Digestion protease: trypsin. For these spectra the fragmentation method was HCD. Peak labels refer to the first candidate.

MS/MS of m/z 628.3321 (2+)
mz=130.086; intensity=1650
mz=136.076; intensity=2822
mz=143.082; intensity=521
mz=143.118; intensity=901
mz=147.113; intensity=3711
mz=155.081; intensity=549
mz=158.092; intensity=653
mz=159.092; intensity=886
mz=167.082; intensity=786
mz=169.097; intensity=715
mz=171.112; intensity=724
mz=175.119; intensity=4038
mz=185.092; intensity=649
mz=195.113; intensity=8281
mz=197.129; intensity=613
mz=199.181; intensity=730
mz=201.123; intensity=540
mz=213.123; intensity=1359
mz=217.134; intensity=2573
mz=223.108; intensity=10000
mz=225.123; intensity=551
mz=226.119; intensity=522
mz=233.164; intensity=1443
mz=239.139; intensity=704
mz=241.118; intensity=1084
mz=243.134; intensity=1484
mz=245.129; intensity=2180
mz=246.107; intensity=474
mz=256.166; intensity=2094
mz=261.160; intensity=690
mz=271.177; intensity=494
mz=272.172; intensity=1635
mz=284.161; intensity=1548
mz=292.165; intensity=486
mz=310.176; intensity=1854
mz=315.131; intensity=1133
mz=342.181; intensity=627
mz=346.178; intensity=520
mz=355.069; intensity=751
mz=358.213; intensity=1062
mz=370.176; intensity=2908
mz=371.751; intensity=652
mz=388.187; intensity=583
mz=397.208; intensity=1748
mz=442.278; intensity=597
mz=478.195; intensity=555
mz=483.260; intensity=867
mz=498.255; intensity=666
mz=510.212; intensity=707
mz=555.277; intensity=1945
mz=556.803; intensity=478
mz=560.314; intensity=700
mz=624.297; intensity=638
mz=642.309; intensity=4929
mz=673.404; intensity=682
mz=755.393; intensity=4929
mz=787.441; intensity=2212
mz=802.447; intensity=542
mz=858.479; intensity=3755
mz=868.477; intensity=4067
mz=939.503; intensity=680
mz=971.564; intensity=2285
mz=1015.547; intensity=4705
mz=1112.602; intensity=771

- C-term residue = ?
  Lysine, i.e. K.

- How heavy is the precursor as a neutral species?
  Subtract 1.00728 from the m/z and multiply the result by 2: 1254.650 Da.

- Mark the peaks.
  130.086,y1-NH3
136.076,Y immonium
147.113,y1
201.123,int LS
213.123,a2
217.134,int PF-CO
223.108,b2-H2O
233.164,int FL-CO
241.118,b2
245.129,int PF
246.107,int SGT
261.160,int FL
292.165,y2-H2O
310.176,y2
358.213,int PFL
370.176,b3-H2O
388.187,b3
397.208,y3
483.260,b4-H2O
498.255,y4
555.277,y5
556.803,y10²⁺
624.297,y6-H2O
642.309,y6
755.393,y7
868.477,y8
1015.547,y9
1112.602,y10

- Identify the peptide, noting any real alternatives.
  [Acetyl]-TPFLLSGTSYK (0.99)

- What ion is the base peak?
  The signal at m/z 223.108 is annotated b2-H2O: the first 2 residues (TP), charge 1+ after loss of water.

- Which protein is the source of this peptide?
  Trifunctional enzyme subunit beta, mitochondrial (HADHB, P55084), residues 62 to 72.

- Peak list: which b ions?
  b2 and b3.

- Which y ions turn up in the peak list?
  y1, y2, y3, y4, y5, y6, y7, y8, y9 and y10.